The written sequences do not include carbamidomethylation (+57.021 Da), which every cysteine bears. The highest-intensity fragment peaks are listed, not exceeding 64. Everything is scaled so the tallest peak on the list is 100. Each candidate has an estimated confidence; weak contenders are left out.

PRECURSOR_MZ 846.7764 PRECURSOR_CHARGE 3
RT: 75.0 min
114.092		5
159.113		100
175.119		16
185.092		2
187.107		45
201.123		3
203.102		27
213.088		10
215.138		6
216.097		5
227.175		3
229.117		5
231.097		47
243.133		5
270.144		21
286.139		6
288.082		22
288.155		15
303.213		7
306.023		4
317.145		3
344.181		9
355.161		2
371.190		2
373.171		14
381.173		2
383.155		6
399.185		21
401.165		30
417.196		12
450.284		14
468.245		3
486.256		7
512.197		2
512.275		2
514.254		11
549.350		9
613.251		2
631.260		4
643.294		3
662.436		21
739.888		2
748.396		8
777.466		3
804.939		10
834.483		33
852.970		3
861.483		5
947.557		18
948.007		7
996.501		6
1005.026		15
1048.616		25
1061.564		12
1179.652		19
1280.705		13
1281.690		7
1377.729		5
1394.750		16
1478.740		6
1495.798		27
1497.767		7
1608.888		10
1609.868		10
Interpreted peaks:
175.119  y1 +R
303.213  y2 +K
450.284  y3 +F
549.350  y4 +V
662.436  y5 +I
777.466  y6 +D
834.483  y7 +G
947.557  y8 +L
1048.616  y9 +T
1179.652  y10 +M
1280.705  y11 +T
1394.750  y12 +N
1495.798  y13 +T
748.396  y13(2+)
1608.888  y14 +I
804.939  y14(2+)
861.483  y15(2+) +I
1005.026  y18(2+) +N(deam)GD
1061.564  y19(2+) +L
187.107  b2 +SV
288.155  b3 +T
417.196  b4 +E
1377.729  y12-17
1478.740  y13-17
739.888  y13-17(2+)
852.970  y15-17(2+)
996.501  y18-17(2+)
270.144  b3-18
399.185  b4-18
512.275  b5-18
159.113  a2
201.123  internal VT
203.102  internal TE-28
213.088  internal TE-18
215.138  internal IT
216.097  internal TN
227.175  internal II
229.117  internal LN(deam)
231.097  internal TE
243.133  internal EL
286.139  internal LN(deam)G
288.082  internal N(deam)GD
317.145  internal TNT
344.181  internal TEL
401.165  internal LN(deam)GD
Assignment: SVTELN(deam)GDIITNTMTLGDIVFKR
Reliability: medium, 65%
Other candidates: another sequence or form, very low, 35%
Neutral mass: 2537.307 Da

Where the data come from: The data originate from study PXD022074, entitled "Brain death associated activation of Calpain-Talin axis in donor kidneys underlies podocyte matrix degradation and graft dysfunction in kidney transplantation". Sample species: Homo sapiens. Experimental condition: run type: fraction series; material: kidney cortex biopsy, pooled; fraction: gel slice 23. The digestion used trypsin. Instrument | Q Exactive HF.